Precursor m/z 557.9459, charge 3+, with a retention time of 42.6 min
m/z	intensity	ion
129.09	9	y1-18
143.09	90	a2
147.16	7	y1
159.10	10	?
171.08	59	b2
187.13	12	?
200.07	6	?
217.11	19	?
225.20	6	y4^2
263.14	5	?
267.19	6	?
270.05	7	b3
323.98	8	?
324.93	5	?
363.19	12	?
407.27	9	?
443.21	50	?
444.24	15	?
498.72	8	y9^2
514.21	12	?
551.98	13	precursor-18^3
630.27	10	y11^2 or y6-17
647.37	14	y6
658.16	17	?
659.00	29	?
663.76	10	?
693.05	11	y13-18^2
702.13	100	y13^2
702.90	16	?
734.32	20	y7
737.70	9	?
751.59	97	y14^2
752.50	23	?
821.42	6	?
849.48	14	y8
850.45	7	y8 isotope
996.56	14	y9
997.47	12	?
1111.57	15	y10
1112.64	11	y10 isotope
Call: AVVSGFDFDSPTSSKK - firm, 99%
Modifications: none
Formula: C74H114N18O26
Calculated mass: 1670.8152 Da
Precursor error: +0.4 ppm
Intensity explained: 64%
From protein: Rho guanine nucleotide exchange factor 26 (Arhgef26, D3YYY8)
Position in protein: 318-333
Species: Mus musculus
Neutral mass: 1670.816 Da
Residues the ladder does not order: A1-V2, S4-F6, P11-T12, S13-K15

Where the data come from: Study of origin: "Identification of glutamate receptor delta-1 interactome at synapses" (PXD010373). Origin (species): Mus musculus. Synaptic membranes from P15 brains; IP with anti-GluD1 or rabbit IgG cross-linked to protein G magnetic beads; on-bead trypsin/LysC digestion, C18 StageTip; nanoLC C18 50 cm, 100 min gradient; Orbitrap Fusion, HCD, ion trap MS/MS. Conditions of this sample: strain: Swiss; material: brain synaptic membrane fraction; time: postnatal day 15; extract: immunoprecipitation, on-bead tryptic digest. Protease: trypsin. Fragmentation: HCD; instrument: Orbitrap Fusion Lumos. Fragments were measured at unit resolution, so match them within 0.5 m/z.